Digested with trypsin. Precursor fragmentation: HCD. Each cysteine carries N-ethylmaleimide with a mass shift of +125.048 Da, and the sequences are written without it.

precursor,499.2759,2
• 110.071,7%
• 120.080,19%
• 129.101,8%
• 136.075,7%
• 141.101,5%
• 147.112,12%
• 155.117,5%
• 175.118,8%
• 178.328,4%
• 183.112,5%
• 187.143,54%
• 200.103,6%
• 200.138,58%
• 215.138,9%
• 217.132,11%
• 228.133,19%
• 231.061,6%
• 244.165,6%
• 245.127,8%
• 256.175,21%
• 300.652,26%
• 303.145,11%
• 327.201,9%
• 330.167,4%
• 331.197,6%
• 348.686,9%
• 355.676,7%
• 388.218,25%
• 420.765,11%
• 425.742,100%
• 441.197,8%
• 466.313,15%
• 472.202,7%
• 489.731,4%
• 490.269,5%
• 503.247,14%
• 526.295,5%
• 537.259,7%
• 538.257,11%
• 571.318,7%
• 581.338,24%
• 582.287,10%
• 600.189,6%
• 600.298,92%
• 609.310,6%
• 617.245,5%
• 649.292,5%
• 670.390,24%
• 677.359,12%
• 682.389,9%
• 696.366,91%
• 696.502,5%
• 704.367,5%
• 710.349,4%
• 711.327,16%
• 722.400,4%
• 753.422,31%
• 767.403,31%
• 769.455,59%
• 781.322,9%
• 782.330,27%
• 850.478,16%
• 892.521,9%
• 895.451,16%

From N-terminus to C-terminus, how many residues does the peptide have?
It has 9 residues.

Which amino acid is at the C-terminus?
Lysine, symbol K.

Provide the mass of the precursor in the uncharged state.
996.537 Da, calculated as (m/z − 1.00728) × 2.

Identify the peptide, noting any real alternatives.
FPAGHVIEK (98%)

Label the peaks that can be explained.
ion	m/z
y8++	425.742
y7+	753.422
imm F	120.080
y8+	850.478
y1+	147.112
a2+	217.132
y6+	682.389
y1-H2O+	129.101
b2+	245.127
imm H	110.071
b6+	609.310
prec-H2O++	490.269
b7+	722.400

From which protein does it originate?
RHTO0S04e11606g1_1 (RHTO0S_04e11606g, A0A061AQH6, Rhodotorula toruloides), residues 228 to 236; the same sequence is also encoded elsewhere (other genes: 2).